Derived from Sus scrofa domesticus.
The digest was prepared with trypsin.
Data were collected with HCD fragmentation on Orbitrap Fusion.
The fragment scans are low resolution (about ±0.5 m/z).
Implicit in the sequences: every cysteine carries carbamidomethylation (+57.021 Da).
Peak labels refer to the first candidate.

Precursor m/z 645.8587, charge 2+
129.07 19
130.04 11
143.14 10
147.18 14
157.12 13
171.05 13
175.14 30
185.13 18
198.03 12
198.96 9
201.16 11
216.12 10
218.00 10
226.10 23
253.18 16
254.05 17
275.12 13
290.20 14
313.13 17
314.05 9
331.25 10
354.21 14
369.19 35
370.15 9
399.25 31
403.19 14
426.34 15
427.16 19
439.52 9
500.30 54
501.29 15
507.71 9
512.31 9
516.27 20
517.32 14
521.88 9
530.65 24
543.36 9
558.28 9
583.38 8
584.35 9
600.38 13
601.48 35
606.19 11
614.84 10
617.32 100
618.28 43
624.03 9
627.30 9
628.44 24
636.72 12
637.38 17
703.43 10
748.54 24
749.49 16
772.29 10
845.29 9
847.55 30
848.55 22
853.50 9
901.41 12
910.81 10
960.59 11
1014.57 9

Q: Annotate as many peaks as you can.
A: 147.18 (y1), 275.12 (y2), 403.19 (y3), 500.30 (y4), 601.48 (y5), 748.54 (y6), 847.55 (y7), 960.59 (y8), 216.12 (b2), 331.25 (b3), 543.36 (b5), 129.07 (y1-H2O), 583.38 (y5-H2O), 584.35 (y5-NH3), 198.03 (b2-H2O), 313.13 (b3-H2O), 426.34 (b4-H2O), 427.16 (b4-NH3), 501.29 (y4 M+1)

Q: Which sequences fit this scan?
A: QSDIVFTPQKK (confidence 0.99)

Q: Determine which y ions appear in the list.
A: y1, y2, y3, y4, y5, y6, y7 and y8.

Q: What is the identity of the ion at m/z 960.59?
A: That's y8 at m/z 960.59, in other words the last 8 residues (IVFTPQKK), charge 1+.

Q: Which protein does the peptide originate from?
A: Glycerol kinase 5 (GK5, A0A0B8RSW6), residues 498 to 508.

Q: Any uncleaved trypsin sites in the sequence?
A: 1, after K10.